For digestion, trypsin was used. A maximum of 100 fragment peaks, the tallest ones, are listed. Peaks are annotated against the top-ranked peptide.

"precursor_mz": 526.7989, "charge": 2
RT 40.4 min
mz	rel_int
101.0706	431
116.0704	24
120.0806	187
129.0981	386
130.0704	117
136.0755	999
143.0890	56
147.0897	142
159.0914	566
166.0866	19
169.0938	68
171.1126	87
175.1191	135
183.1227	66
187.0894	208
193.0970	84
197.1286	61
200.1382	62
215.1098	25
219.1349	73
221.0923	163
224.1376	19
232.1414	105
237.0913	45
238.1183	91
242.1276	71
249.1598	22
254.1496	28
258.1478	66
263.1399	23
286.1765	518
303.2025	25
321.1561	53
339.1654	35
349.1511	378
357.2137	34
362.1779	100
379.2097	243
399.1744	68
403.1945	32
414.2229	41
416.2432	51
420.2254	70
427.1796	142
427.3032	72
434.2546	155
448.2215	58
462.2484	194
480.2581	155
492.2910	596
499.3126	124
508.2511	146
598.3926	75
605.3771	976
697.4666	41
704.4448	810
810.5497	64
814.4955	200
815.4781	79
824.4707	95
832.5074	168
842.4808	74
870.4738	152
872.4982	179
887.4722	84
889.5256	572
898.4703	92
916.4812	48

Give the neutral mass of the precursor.
Applying (m/z − 1.00728) × 2 yields 1051.583 Da.

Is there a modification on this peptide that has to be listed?
No modifications to list.

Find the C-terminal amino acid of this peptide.
R, that is, arginine.

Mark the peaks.
| m/z | ion |
|---|---|
| 136.0755 | Imm-Y |
| 605.3771 | y5 |
| 704.4448 | y6 |
| 492.2910 | y4 |
| 889.5256 | y8 |
| 101.0706 | Imm-Q |
| 349.1511 | b3 |
| 379.2097 | y3 |
| 120.0806 | Imm-F |
| 872.4982 | y8-NH3 |
| 832.5074 | y7 |
| 221.0923 | b2 |
| 175.1191 | y1 |
| 232.1414 | y2 |
| 193.0970 | a2 |
| 815.4781 | y7-NH3 |
| 420.2254 | a4 |
| 448.2215 | b4 |
| 321.1561 | a3 |

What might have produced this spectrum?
{"YGQVILFGR": "99%"}
Probable co-eluting peptide: QILVVPVGVK, 2+, precursor 526.35. Ions: y3 303.2025, y6 598.3926, y7 697.4666, y8 810.5497